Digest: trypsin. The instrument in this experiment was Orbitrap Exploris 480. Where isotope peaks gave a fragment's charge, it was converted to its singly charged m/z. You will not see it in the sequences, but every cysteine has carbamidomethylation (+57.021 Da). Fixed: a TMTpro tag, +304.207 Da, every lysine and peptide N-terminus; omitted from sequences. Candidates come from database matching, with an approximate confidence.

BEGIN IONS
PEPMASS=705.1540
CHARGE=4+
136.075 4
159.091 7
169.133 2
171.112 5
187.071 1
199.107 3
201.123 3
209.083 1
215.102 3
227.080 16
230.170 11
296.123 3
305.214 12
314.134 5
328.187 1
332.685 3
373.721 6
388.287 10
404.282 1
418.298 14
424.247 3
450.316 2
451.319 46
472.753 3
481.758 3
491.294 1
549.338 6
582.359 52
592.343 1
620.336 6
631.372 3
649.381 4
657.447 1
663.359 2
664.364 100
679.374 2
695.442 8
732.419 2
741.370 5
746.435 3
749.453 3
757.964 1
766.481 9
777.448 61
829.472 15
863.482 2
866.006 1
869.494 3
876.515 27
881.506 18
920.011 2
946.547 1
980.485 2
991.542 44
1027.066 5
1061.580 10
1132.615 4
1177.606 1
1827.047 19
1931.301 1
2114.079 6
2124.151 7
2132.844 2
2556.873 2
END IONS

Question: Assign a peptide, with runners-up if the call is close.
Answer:
  LMDIVDPTDKTVDALMK | 0.99

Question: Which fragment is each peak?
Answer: 171.112 -> PT-CO internal, 187.071 -> DA internal, 199.107 -> PT internal, 201.123 -> TV internal, 215.102 -> VD internal, 296.123 -> DPT-H2O internal, 305.214 -> cleaved tag, 314.134 -> DPT internal, 328.187 -> DIV internal, 418.298 -> b1, 451.319 -> y1, 549.338 -> b2, 582.359 -> y2, 631.372 -> TDK-H2O internal, 649.381 -> TDK internal, 664.364 -> b3, 695.442 -> y3, 746.435 -> PTDK internal, 749.453 -> y4-NH3, 766.481 -> y4, 777.448 -> b4, 876.515 -> b5, 881.506 -> y5, 946.547 -> PTDKTV internal, 991.542 -> b6, 1827.047 -> y11

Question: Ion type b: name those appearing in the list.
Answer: b1, b2, b3, b4, b5 and b6.

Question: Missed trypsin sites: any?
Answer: Yes, 1: after K10.

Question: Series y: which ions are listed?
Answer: y1, y2, y3, y4, y5 and y11.